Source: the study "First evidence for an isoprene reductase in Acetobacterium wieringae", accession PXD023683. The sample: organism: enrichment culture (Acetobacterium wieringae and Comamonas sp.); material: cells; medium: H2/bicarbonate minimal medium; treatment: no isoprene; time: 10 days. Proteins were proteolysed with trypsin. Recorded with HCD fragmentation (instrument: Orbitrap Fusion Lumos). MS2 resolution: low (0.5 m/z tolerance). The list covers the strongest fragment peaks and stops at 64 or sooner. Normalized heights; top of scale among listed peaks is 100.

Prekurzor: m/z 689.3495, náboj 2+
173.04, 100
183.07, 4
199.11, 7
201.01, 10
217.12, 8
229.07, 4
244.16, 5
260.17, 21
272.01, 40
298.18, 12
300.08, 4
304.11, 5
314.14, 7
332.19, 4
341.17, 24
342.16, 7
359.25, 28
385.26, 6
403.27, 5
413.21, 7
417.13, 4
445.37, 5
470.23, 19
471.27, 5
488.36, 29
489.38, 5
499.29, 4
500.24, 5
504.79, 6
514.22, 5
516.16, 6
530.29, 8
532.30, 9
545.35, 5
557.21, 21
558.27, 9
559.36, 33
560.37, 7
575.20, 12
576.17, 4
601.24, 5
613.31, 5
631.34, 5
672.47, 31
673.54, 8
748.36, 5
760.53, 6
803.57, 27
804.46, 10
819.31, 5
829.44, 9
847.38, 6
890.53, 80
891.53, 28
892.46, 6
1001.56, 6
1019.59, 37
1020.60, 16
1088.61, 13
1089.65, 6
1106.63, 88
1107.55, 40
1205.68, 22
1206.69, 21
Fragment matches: 260.17 = y2 +LK, 488.36 = y4 +EV, 559.36 = y5 +A, 672.47 = y6 +L, 803.57 = y7 +M, 890.53 = y8 +S, 1019.59 = y9 +E, 1106.63 = y10 +S, 1205.68 = y11 +V, 173.04 = b1 +(carb)-E, 272.01 = b2 +V, 575.20 = b5 +SES, 819.31 = b7 +ML, 1088.61 = y10-H2O, 341.17 = b3-H2O, 470.23 = b4-H2O, 557.21 = b5-H2O, 244.16 = a2, 359.25 = y3 or b3, 489.38 = y4 13C, 558.27 = b5-H2O 13C, 560.37 = y5 13C, 576.17 = b5 13C, 673.54 = y6 13C, 804.46 = y7 13C, 891.53 = y8 13C, 1020.60 = y9 13C, 1107.55 = y10 13C
Interpretation: (carb)-EVSESMLAEVLK
Certainty: 0.90
Other candidates: none
Elemental formula: C58H100N14O22S
Theoretical neutral mass: 1376.6857 Da
Mass error: -0.9 ppm
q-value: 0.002
Stretches of unproven order: E9-V10, L11-K12